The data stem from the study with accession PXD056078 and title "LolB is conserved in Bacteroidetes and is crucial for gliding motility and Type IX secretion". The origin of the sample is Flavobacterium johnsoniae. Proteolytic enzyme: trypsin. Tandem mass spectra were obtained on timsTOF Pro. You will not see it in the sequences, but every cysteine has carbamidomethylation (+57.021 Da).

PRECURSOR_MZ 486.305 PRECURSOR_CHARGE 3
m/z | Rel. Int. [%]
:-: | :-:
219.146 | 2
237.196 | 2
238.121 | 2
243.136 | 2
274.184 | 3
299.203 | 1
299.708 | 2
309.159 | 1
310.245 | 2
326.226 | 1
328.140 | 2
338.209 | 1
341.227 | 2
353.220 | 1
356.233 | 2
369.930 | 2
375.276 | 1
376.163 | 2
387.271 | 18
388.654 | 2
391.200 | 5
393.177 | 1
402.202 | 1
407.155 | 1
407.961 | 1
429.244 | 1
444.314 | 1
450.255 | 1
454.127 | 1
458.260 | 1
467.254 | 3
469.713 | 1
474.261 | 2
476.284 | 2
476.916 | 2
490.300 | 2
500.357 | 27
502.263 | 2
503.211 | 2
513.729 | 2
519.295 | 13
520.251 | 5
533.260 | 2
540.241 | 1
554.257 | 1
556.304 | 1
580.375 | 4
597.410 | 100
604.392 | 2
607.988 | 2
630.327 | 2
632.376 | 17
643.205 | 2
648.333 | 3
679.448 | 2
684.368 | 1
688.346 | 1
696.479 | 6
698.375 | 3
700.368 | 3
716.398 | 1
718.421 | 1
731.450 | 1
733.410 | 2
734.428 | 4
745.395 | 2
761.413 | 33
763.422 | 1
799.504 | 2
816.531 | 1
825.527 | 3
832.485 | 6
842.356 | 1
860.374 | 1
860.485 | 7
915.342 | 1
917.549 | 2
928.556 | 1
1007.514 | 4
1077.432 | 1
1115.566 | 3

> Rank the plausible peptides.
KLNYIEVPLLVR
Assignment confidence: confident

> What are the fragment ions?
y5 597.410
b6 761.413
y4 500.357
y3 387.271
b5 632.376
b4 519.295
b7 860.485
y6 696.479
internal LNY 391.200
y5-NH3 580.375
y7 825.527
y2 274.184
y6-NH3 679.448
b3 356.233
b4-NH3 502.263
internal IE 243.136
y5²⁺ 299.203

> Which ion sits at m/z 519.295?
The m/z 519.295 peak is b4, meaning the first 4 residues (KLNY), charge 1+.